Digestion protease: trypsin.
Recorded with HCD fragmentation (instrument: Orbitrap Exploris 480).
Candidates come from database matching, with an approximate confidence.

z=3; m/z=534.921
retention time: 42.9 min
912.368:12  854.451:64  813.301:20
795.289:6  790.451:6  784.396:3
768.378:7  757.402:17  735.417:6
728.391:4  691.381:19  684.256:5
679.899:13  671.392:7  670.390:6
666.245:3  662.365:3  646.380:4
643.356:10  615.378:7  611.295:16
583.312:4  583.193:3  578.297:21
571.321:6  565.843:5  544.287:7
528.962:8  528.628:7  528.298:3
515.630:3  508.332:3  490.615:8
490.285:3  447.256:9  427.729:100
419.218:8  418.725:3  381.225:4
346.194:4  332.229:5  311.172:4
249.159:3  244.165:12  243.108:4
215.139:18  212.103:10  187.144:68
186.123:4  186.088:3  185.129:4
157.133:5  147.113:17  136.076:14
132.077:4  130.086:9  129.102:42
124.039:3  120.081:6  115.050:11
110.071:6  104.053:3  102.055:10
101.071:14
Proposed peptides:
1. DSHQDTEVLMDGKK: secure, 99%
Elemental formula: C65H107N19O26S | Taxon: Bacteroides intestinalis
Ion assignments:
y1 147.113
y3 332.229
y4 447.256
y5 578.297
y6 691.381
y6^2 346.194
y7 790.451
b6 684.256
b7 813.301
b8 912.368
y1-H2O 129.102
y1-NH3 130.086
b6-H2O 666.245
b7-H2O 795.289
immonium Q 101.071
immonium E 102.055
immonium M 104.053
immonium H 110.071